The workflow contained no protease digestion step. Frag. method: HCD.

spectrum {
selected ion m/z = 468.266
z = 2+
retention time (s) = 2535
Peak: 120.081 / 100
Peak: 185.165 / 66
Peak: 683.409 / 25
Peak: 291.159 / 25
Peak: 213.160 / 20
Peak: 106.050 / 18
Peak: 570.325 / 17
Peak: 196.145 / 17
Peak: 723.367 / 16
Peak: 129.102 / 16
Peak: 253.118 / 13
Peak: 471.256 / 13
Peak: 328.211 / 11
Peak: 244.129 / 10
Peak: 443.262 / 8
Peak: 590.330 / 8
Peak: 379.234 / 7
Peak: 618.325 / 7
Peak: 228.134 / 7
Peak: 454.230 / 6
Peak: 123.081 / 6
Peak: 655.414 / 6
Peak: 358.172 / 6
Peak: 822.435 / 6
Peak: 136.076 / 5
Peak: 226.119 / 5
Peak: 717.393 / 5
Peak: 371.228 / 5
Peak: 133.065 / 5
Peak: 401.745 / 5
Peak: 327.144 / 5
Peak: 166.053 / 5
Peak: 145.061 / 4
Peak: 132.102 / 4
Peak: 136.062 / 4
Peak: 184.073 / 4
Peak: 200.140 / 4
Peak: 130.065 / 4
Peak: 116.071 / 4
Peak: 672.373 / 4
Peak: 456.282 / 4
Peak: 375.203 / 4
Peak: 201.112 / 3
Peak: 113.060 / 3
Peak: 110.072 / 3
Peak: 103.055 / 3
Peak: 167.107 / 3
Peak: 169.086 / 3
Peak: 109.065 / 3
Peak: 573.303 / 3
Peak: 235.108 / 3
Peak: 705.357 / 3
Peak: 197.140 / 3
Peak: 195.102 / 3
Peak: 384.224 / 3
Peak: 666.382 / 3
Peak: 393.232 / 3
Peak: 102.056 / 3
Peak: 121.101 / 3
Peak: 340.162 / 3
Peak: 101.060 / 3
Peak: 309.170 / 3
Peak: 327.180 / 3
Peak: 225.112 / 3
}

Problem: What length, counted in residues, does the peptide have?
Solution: Peptide length = 8 residues.

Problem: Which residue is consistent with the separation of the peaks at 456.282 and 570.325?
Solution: The residue mass of asparagine (N) is 114.043, which matches the gap of 114.043.

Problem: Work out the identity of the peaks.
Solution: {"106.050": "y1", "120.081": "imm(F)", "185.165": "a2", "200.140": "internal-NI-CO", "213.160": "b2", "228.134": "internal-NI", "235.108": "y2-H2O", "244.129": "internal-DK", "253.118": "y2", "358.172": "internal-DKN", "375.203": "internal-NIF", "456.282": "b4", "471.256": "internal-DKNI", "570.325": "b5", "590.330": "y5-H2O", "655.414": "a6", "666.382": "b6-NH3", "683.409": "b6", "705.357": "y6-H2O", "723.367": "y6", "822.435": "y7"}

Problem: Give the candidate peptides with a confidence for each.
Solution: LVDKNIFS 0.99